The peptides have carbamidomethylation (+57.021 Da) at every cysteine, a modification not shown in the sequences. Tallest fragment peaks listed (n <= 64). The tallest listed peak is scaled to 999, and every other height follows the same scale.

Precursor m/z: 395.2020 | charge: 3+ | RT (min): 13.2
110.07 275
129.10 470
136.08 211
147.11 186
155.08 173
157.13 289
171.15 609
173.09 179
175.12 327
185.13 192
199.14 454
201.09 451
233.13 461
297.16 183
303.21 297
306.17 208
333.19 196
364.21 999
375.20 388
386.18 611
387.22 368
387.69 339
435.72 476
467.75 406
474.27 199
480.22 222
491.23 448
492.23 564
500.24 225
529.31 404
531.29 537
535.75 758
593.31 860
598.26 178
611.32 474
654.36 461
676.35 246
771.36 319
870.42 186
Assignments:
175.12  y1
375.20  y3
474.27  y4
611.32  y5
306.17  y5^2+
771.36  y6
386.18  y6^2+
870.42  y7
435.72  y7^2+
500.24  y8^2+
535.75  y9^2+
185.13  b2
297.16  y5-H2O^2+
491.23  y8-H2O^2+
157.13  a2
173.09  int(AE-CO)
201.09  int(AE)
110.07  H immonium
Match: IAEVCHVAER [99%]
Modifications: only the fixed ones
Monoisotopic mass: 1182.5815 Da
Intensity explained: 42%
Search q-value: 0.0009
Measured neutral mass: 1182.584 Da

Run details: Metaproteomic analysis of biological traces recovered from historical garments to identify proteins from humans, microbes and other organisms. Thirteen textile samples were analysed. Sample conditions: material: biological traces on historical clothing; extract: SDS-PAGE single band, trypsin digest. Proteolytic enzyme: trypsin. MS/MS acquired on Orbitrap Astral.